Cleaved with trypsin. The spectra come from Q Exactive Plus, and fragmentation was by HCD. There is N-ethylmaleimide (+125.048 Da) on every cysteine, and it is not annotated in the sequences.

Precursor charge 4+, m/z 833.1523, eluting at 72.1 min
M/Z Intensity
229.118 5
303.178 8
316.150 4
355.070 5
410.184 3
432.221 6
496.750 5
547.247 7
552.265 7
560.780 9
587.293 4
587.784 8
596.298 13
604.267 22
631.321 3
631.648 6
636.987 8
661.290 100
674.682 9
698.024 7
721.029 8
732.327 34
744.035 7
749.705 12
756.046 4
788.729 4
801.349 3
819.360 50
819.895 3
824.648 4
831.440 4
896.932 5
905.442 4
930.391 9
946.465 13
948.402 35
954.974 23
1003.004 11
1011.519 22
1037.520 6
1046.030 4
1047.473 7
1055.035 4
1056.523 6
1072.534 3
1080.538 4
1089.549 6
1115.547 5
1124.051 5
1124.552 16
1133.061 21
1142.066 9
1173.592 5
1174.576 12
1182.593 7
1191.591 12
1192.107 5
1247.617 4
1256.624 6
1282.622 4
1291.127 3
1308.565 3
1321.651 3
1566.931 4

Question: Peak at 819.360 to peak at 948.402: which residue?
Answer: The peaks are 129.042 apart, matching glutamate (E) with residue mass 129.043.

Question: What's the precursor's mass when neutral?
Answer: In daltons, 3328.580, from (m/z − 1.00728) × 4.

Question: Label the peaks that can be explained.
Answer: [(303.178, "y2"), (432.221, "y3"), (547.247, "y4"), (604.267, "y5"), (661.290, "y6"), (732.327, "y7"), (819.360, "y8"), (410.184, "y8++"), (948.402, "y9"), (1047.473, "y10"), (1308.565, "y13"), (496.750, "b8++"), (560.780, "b9++"), (1191.591, "b10"), (596.298, "b10++"), (905.442, "b15++"), (954.974, "b16++"), (636.987, "b16+++"), (1011.519, "b17++"), (674.682, "b17+++"), (1055.035, "b18++"), (1142.066, "b20++"), (801.349, "y8-H2O"), (930.391, "y9-H2O"), (552.265, "b9-NH3++"), (587.293, "b10-H2O++"), (587.784, "b10-NH3++"), (896.932, "b15-NH3++"), (946.465, "b16-NH3++"), (1003.004, "b17-NH3++"), (1046.030, "b18-H2O++"), (1089.549, "b19-H2O++"), (1133.061, "b20-H2O++"), (1182.593, "b21-H2O++"), (1247.617, "b22-NH3++"), (1291.127, "b23-NH3++"), (229.118, "int VE"), (316.150, "int SVE")]

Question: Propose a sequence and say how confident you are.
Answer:
  QTLHQQQQQAPQQHQVLSSSVESAGGDEQR | very strong

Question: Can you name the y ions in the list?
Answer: y2, y3, y4, y5, y6, y7, y8, y9, y10 and y13.

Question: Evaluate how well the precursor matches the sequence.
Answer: With a calculated m/z of 833.1518, the error comes to +0.6 ppm.

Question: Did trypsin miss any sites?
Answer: None were missed.

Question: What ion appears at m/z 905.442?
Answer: At m/z 905.442 the ion is b15++, which denotes the first 15 residues (QTLHQQQQQAPQQHQ), charge 2+.